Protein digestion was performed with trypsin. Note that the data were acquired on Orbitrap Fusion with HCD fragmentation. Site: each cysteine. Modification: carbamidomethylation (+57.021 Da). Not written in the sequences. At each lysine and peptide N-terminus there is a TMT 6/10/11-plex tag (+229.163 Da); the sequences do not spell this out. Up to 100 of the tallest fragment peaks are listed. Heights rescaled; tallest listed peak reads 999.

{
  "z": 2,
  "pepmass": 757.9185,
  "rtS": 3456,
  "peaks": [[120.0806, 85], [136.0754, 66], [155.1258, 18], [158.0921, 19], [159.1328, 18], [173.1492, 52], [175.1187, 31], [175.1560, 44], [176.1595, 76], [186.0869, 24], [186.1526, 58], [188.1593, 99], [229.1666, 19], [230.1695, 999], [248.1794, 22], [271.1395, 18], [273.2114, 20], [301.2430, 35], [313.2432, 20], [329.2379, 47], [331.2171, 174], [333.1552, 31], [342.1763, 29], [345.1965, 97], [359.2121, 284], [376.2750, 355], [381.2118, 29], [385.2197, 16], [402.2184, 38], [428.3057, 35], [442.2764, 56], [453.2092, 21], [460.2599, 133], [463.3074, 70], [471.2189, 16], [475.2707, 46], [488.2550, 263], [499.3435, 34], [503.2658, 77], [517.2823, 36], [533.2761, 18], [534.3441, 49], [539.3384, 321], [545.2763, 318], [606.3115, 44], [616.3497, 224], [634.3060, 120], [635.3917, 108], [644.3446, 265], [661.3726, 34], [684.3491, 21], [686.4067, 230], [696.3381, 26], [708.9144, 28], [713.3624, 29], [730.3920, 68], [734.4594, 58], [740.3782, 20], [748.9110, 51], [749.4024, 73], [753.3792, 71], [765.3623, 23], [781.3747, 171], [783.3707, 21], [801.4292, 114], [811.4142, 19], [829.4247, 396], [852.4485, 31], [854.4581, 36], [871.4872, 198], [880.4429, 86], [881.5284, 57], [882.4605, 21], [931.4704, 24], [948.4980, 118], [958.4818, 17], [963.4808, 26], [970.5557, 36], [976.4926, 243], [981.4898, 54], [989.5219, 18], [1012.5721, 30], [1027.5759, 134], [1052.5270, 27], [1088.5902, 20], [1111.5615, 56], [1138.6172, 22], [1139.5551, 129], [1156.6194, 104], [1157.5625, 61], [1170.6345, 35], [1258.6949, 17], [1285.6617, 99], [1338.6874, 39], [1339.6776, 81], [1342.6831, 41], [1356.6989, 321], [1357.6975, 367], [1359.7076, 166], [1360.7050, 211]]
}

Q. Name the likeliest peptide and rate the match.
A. DGTMFVTASK
Confidence in the match: very high

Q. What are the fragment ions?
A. F immonium 120.08, whole tag 230.17, b1 345.20, y1 376.28, b2 402.22, y2 463.31, a3 475.27, b3 503.27, y3 534.34, a4 606.31, b4 634.31, y4 635.39, y5 734.46, parent-H2O^2 748.91, parent-NH3^2 749.40, a5 753.38, b5 781.37, a6 852.45, b6 880.44, y6 881.53, b7-H2O 963.48, b7 981.49, y7 1012.57, b8 1052.53, a9 1111.56, b9 1139.56, y9 1170.63
Probably co-isolated: EEGVNAFYK, 2+, precursor 757.92. Ions: b2 488.26, y2 539.34, b3 545.28, b4 644.34, y3 686.41, b6 829.42, y5 871.49, y6 970.56, b7 976.49, y7 1027.58, y8 1156.62